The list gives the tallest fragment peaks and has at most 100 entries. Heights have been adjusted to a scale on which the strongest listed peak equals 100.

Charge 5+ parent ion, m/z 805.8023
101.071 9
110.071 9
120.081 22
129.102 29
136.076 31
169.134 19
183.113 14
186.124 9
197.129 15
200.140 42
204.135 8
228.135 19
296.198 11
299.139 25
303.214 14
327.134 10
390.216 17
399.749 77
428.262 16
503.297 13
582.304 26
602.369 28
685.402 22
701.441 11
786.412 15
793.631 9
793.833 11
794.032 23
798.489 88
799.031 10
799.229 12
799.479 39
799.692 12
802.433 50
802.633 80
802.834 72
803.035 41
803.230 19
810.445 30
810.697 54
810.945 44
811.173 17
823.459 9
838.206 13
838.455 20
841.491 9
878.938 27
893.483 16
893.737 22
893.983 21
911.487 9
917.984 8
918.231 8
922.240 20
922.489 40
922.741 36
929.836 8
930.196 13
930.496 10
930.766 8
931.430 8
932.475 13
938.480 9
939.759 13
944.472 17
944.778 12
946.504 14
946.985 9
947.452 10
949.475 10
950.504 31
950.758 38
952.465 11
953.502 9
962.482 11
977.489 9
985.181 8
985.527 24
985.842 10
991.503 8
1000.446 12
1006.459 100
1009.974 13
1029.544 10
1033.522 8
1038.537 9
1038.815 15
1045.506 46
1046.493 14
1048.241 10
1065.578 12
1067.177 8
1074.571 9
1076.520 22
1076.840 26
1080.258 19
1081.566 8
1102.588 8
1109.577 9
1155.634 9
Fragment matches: 204.135 is y2 | 390.216 is y3 | 503.297 is y4 | 602.369 is y5 | 701.441 is y6 | 798.489 is y7 | 399.749 is y7^2+ | 228.135 is b2 | 786.412 is b7 | 949.475 is b8 | 1006.459 is b27^3+ | 1038.815 is b28^3+ | 1076.520 is b29^3+ | 129.102 is y1-H2O | 186.124 is y2-H2O | 200.140 is a2 | 296.198 is internal PVV | 110.071 is H immonium | 120.081 is F immonium | 136.076 is Y immonium
Peptide: NISKDEVYFVLSGDHSTPIEEMDHSADPLPVVLWGK 90%
Modifications: none
Formula: C181H274N44O58S
Calculated monoisotopic mass: 4023.9564 Da
Mass error: +4.6 ppm
Bond coverage: 11 of 35

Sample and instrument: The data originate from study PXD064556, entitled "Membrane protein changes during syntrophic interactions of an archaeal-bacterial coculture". Species listed for the study: Nitratidesulfovibrio vulgaris str. Hildenborough and Methanococcus maripaludis S2. Digestion protease: trypsin. Instrument: Orbitrap Exploris 480 (fragmentation by HCD).